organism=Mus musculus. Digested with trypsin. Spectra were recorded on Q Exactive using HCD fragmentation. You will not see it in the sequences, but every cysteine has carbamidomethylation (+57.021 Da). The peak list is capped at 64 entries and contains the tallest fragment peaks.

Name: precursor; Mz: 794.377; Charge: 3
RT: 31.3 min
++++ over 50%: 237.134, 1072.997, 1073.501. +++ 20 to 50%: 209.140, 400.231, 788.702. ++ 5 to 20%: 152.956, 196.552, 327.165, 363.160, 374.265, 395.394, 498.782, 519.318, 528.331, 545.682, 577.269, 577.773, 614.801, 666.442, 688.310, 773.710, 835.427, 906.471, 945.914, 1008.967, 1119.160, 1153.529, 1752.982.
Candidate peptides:
- HVKKEEDSFQSCAFCKPQR (highly likely, 90%)
Calculated mass: 2380.1052 Da | Explained intensity: 71% | Source protein: Gremlin-2 (Grem2, O88273) | Organism: Mus musculus | Measured neutral mass: 2380.109 Da | Stretches of unproven order: H1-V2, K4-Q10, S11-C12, F14-C15, P17-R19
Assignments: {"y3": 400.231, "y4": 528.331, "y6": 835.427, "y7": 906.471, "y9": 1153.529, "y9^2": 577.269, "y16^2": 1008.967, "y17^2": 1072.997, "b2": 237.134, "b10^2": 614.801, "a2": 209.140, "precursor-NH3^3": 788.702, "y9^2 M+1": 577.773, "y17^2 M+1": 1073.501}